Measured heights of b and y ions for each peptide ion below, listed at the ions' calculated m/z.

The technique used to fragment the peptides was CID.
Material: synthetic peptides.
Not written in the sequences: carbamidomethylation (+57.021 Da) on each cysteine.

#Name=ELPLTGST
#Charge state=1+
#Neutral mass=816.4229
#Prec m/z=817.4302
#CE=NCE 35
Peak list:
340.187 <1> [b3],
365.167 <5> [y4],
453.271 <3> [b4],
554.318 <9> [b5],
575.304 <100> [y6],
611.340 <10> [b6],
698.372 <17> [b7]

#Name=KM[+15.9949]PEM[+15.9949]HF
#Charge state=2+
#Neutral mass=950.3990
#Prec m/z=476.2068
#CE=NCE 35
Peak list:
166.086 <9> [y1],
276.138 <27> [b2],
303.145 <15> [y2],
338.642 <5> [y5 2+],
393.667 <100> [b6 2+],
412.159 <39> [y6 2+],
450.181 <23> [y3],
502.233 <13> [b4],
579.223 <4> [y4],
649.268 <10> [b5],
676.276 <96> [y5],
786.327 <11> [b6],
823.311 <43> [y6]

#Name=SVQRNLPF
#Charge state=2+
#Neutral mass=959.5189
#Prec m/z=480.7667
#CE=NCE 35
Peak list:
187.108 <4> [b2],
263.139 <90> [y2],
349.701 <4> [b6 2+],
376.223 <3> [y3],
387.716 <11> [y6 2+],
398.227 <22> [b7 2+],
437.251 <2> [y7 2+],
471.267 <20> [b4],
585.310 <3> [b5],
646.367 <4> [y5],
698.394 <100> [b6],
774.426 <13> [y6]

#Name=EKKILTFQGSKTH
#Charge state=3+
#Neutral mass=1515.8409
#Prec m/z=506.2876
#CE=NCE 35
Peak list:
156.077 <8> [y1],
257.124 <2> [y2],
265.140 <3> [y5 2+],
329.169 <7> [y6 2+],
385.219 <3> [y3],
386.240 <2> [b3],
402.704 <12> [y7 2+],
430.766 <7> [b7 2+],
453.227 <12> [y8 2+],
472.251 <10> [y4],
494.795 <100> [b8 2+],
499.324 <3> [b4],
509.769 <3> [y9 2+],
529.273 <25> [y5],
566.311 <12> [y10 2+],
612.408 <8> [b5],
630.359 <25> [y11 2+],
657.331 <5> [y6],
681.393 <24> [b12 2+],
694.406 <2> [y12 2+],
804.400 <2> [y7]

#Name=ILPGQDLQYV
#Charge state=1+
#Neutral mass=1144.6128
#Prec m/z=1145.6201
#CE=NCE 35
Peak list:
624.335 <1> [b6],
737.419 <4> [b7],
865.478 <11> [b8],
919.452 <100> [y8],
1028.541 <23> [b9]

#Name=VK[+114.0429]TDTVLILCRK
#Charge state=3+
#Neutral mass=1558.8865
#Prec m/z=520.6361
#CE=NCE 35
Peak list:
288.668 <4> [y4 2+],
303.214 <2> [y2],
342.214 <4> [b2],
345.210 <7> [y5 2+],
379.706 <2> [b6 2+],
401.752 <12> [y6 2+],
436.248 <3> [b7 2+],
443.261 <2> [b3],
451.286 <2> [y7 2+],
463.245 <15> [y3],
492.790 <4> [b8 2+],
501.810 <60> [y8 2+],
558.288 <3> [b4],
559.324 <5> [y9 2+],
576.329 <28> [y4],
609.847 <100> [y10 2+],
659.336 <12> [b5],
689.413 <19> [y5],
707.398 <2> [b11 2+],
730.916 <12> [y11 2+],
758.404 <15> [b6],
802.497 <8> [y6],
871.488 <9> [b7],
984.572 <2> [b8]

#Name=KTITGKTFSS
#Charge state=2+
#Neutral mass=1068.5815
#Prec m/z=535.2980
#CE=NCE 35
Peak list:
193.082 <7> [y2],
230.150 <11> [b2],
340.150 <4> [y3],
343.234 <13> [b3],
420.727 <4> [y8 2+],
439.261 <20> [b8 2+],
441.198 <7> [y4],
444.282 <20> [b4],
471.251 <2> [y9 2+],
482.777 <31> [b9 2+],
501.303 <11> [b5],
569.293 <7> [y5],
626.314 <36> [y6],
629.398 <20> [b6],
727.362 <49> [y7],
730.446 <7> [b7],
840.446 <60> [y8],
877.514 <16> [b8],
941.494 <100> [y9]